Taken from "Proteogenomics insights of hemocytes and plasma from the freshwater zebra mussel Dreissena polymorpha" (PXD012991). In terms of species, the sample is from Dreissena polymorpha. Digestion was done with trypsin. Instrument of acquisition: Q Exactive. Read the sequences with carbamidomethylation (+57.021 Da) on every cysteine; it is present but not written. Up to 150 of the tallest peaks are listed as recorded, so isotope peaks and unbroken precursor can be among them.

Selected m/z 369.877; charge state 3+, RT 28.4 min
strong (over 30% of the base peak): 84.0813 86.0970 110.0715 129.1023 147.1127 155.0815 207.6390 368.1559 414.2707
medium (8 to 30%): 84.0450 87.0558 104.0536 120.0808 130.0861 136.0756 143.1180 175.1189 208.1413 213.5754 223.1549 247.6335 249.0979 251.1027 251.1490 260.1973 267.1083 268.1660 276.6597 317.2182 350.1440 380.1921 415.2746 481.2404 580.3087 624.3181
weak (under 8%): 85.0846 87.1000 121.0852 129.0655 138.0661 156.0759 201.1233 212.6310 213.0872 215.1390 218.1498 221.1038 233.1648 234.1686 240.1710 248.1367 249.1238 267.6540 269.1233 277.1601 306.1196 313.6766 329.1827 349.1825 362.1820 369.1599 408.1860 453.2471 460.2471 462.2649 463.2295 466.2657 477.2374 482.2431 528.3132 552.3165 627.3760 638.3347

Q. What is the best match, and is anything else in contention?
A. TEHLVNPGIK, probability 99%

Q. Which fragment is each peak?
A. 84.0450 = immonium E-H2O; 84.0813 = immonium K-NH3; 85.0846 = immonium K-NH3 iso1; 86.0970 = immonium L/I; 87.0558 = immonium N; 87.1000 = immonium L/I iso1; 110.0715 = immonium H; 129.1023 = y1-H2O; 130.0861 = y1-NH3; 147.1127 = y1; 155.0815 = internal PG; 207.6390 = y4 2+; 208.1413 = y4 2+ iso1; 213.0872 = b2-H2O; 223.1549 = internal HL-CO; 249.0979 = internal EH-H2O; 251.1490 = internal HL; 260.1973 = y2; 267.1083 = internal EH; 268.1660 = internal PGI; 269.1233 = internal NPG; 317.2182 = y3; 350.1440 = b3-H2O; 362.1820 = internal EHL-H2O; 368.1559 = b3; 369.1599 = b3 iso1; 380.1921 = internal EHL; 414.2707 = y4; 415.2746 = y4 iso1; 453.2471 = a4; 463.2295 = b4-H2O; 481.2404 = b4; 482.2431 = b4 iso1; 528.3132 = y5; 552.3165 = a5; 580.3087 = b5; 627.3760 = y6

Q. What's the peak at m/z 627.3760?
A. m/z 627.3760: y6, the last 6 residues (VNPGIK), charge 1+.

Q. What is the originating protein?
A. Phosphotransferase (DPMN_066706, A0A9D3YYE7), residues 29 to 38.

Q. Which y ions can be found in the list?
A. y1, y2, y3, y4, y5 and y6.

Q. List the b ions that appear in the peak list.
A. b3, b4 and b5.